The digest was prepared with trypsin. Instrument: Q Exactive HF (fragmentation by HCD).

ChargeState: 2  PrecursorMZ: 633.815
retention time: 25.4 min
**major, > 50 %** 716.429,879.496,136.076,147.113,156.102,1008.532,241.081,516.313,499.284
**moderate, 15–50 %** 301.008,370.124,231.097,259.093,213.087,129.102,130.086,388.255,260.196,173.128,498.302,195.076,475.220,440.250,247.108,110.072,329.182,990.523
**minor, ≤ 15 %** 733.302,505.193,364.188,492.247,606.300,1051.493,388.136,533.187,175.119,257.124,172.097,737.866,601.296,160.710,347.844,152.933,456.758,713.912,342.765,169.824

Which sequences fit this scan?
EEEYK(lac)QQIK (90%)

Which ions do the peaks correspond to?
129.102 [y1-H2O], 130.086 [y1-NH3], 136.076 [immonium Y], 147.113 [y1], 231.097 [a2], 241.081 [b2-H2O], 257.124 [internal QQ], 259.093 [b2], 260.196 [y2], 329.182 [internal K(lac)Q], 364.188 [internal YK(lac)], 370.124 [b3-H2O], 388.136 [b3], 388.255 [y3], 440.250 [y6^2], 492.247 [internal YK(lac)Q], 498.302 [y4-H2O], 499.284 [y4-NH3], 516.313 [y4], 533.187 [b4-H2O], 716.429 [y5], 733.302 [b5-H2O], 879.496 [y6], 990.523 [y7-H2O], 1008.532 [y7]